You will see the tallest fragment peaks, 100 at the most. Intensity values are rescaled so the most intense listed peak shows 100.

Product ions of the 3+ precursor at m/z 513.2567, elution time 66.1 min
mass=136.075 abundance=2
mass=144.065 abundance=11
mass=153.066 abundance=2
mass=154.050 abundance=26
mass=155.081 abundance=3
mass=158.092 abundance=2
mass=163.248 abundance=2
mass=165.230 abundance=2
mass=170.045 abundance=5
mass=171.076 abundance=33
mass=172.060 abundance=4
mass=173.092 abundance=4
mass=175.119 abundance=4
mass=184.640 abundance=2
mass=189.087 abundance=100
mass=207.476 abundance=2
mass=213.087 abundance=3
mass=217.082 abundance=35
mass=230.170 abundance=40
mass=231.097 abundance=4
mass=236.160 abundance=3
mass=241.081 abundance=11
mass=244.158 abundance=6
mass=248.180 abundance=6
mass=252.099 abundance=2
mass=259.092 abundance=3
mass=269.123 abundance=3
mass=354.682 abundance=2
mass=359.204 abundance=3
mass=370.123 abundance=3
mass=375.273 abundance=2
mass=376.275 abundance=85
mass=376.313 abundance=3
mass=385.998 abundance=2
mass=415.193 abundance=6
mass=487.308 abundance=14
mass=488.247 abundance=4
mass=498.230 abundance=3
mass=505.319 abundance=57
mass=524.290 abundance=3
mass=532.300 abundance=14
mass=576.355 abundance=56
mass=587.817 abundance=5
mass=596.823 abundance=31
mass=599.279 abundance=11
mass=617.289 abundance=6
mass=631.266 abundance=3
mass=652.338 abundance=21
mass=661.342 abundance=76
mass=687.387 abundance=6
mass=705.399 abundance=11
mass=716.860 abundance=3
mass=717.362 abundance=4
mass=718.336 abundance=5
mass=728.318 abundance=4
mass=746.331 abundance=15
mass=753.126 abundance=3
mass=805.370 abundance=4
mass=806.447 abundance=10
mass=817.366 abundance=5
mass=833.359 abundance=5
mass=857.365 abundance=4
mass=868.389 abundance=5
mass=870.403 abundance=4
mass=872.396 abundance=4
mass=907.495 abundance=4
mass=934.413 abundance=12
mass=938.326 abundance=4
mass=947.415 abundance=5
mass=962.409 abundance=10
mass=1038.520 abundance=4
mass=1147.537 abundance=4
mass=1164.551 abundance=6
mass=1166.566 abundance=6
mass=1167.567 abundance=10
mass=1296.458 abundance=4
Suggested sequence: SEEERTTEAEK[TMT6plex], probability 99%
Formula: C59[13C]4H105N16[15N]O27 | Monoisotopic mass: 1536.7470 Da | Mass error: +0.8 ppm | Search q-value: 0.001 | Taxon: Homo sapiens | Neutral mass: 1536.748 Da | Order not shown by the fragments: S1-E2
Peak labels: y(1) at 376.275, y(2) at 505.319, y(3) at 576.355, y(4) at 705.399, y(5) at 806.447, y(6) at 907.495, y(7)^2 at 532.300, y(8)^2 at 596.823, y(9)^2 at 661.342, b(2) at 217.082, b(5) at 631.266, b(7) at 833.359, b(8) at 962.409, y(2)-H2O at 487.308, y(2)-H2O^2 at 244.158, y(4)-H2O at 687.387, y(8)-H2O^2 at 587.817, y(9)-H2O^2 at 652.338, y(10)-H2O^2 at 716.860, a(2) at 189.087, a(7) at 805.370, a(8) at 934.413, TE-H2O internal at 213.087, TE internal at 231.097, EE-H2O internal at 241.081, EE internal at 259.092, RTT internal at 359.204, EER internal at 415.193, ERTT internal at 488.247, intact tag at 230.170, y(10)-H2O^2 iso1 at 717.362

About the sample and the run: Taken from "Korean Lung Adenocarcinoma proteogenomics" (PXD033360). The sample is from Homo sapiens. Sample conditions: material: lung tissue; clinical group: never-smoker lung adenocarcinoma without EGFR or ALK alteration; extract: tryptic peptides, high-pH reversed-phase fraction, global proteome; fraction: 22. The proteins had been digested by trypsin. Note that the data were acquired on Q Exactive with HCD fragmentation.